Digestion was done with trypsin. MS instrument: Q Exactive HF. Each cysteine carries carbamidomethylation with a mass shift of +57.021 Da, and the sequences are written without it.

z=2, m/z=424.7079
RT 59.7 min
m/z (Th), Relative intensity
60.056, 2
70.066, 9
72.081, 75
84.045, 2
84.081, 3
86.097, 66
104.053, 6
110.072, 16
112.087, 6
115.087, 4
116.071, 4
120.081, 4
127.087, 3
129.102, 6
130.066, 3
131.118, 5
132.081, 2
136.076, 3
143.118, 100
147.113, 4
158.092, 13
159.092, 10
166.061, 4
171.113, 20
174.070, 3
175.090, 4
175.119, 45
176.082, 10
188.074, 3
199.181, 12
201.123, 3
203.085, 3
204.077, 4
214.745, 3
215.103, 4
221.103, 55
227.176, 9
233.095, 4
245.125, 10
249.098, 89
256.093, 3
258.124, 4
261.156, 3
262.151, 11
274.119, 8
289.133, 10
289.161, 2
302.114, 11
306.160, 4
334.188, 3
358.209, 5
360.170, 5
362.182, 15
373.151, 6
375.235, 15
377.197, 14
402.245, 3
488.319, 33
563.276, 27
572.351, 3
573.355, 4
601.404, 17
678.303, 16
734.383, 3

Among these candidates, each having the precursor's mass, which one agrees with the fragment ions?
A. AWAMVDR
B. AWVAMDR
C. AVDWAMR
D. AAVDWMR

Pick C, AVDWAMR. The matched b and y ions number 2 for A, 2 for B, 6 for C and 2 for D.

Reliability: firm, 99%
Ion assignments: 143.12: a2 | 72.08: imm(V) | 175.12: y1 | 563.28: y4 | 171.11: b2 | 678.30: y5 | 377.20: y3 | 158.09: y1-17 | 302.11: int(DW) | 159.09: imm(W) | 289.13: y2-17 | 274.12: int(DW-28) | 373.15: int(DWA) | 104.05: imm(M) | 112.09: imm(R-17) | 360.17: y3-17 | 306.16: y2 | 258.12: int(WA) | 175.09: int(AM-28) | 215.10: int(VD) | 203.09: int(AM)